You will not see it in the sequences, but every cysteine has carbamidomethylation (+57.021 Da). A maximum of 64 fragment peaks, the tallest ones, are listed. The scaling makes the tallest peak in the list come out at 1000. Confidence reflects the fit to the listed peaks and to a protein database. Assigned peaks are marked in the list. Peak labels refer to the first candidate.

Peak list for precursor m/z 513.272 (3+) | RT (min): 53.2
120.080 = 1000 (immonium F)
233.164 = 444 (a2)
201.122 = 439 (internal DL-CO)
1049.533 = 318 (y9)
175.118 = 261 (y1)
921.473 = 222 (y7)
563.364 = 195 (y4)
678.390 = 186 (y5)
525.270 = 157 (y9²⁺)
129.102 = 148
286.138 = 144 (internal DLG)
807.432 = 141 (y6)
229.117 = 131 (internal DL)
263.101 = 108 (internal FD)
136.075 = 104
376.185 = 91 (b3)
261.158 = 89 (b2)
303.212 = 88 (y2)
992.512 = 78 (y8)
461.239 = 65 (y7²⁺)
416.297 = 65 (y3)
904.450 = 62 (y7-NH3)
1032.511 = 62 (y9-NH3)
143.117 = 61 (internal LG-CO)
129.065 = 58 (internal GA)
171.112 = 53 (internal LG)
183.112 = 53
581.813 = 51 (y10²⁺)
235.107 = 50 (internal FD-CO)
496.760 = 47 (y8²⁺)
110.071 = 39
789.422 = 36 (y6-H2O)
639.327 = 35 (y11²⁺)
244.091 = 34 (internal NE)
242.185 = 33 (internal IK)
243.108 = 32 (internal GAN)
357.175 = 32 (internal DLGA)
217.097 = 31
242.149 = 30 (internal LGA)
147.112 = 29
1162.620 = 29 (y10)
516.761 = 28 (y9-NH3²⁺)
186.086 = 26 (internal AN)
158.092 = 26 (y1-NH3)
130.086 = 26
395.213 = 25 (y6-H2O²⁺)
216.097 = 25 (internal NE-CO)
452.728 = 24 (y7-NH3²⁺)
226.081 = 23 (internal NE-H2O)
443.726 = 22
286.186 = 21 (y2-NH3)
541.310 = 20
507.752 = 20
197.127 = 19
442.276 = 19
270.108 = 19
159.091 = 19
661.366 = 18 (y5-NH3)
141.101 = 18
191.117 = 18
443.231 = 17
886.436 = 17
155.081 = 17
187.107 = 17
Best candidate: LFDLGANEDFIKR (almost certain, 99%)
Modifications: none | Formula: C70H108N18O21 | Explained intensity: 88% | Bond coverage: 11 of 12 | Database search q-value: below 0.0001 | Protein match: Clathrin heavy chain (CHC, B7G4Y3) | Protein positions: 806-818 | Order not shown by the fragments: L1-F2

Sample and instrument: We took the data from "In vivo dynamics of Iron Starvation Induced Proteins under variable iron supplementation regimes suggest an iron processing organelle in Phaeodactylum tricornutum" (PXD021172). The biological source of the sample is Phaeodactylum tricornutum. Sample details: material: cells. Enzymatic digestion was performed using trypsin. Data acquired on Q Exactive Plus.